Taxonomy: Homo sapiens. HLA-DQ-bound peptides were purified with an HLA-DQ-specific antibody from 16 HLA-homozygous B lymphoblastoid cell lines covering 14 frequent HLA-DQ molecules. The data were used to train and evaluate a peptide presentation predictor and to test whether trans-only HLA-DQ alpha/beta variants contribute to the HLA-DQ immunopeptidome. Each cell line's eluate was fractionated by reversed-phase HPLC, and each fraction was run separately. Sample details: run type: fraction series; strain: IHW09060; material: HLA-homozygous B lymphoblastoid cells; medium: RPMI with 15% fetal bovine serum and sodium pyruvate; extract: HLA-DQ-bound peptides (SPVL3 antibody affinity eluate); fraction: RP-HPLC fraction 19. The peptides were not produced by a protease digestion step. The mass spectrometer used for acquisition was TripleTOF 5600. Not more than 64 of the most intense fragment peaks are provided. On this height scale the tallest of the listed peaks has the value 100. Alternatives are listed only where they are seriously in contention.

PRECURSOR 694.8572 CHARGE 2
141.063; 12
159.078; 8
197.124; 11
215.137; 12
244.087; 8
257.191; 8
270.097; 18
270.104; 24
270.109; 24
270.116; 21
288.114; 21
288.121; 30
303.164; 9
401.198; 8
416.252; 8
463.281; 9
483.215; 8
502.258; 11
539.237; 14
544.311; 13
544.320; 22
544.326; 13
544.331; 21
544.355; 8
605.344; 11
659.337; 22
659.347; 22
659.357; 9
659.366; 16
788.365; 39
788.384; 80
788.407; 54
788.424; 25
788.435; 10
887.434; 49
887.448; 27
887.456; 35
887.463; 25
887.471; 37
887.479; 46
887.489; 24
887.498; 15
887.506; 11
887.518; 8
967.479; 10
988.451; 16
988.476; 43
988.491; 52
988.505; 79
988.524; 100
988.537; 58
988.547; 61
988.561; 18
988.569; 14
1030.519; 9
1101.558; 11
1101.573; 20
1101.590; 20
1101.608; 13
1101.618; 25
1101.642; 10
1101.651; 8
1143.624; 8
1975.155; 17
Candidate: GTEITVEDQLARG, probability 0.99
Modified residues: none | Calculated monoisotopic mass: 1387.6943 Da | Mass error: +4.0 ppm | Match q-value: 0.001 | Source protein: Non-selective voltage-gated ion channel VDAC1 (VDAC1, P21796) | Position in protein: 82-94 | Species: Homo sapiens | Measured neutral mass: 1387.700 Da
Fragment ions: 141.063 -> b2-H2O+; 159.078 -> b2+; 270.109 -> b3-H2O+; 288.121 -> b3+; 401.198 -> b4+; 416.252 -> y4+; 502.258 -> b5+; 544.320 -> y5+; 659.347 -> y6+; 788.384 -> y7+; 887.456 -> y8+; 988.505 -> y9+; 1101.590 -> y10+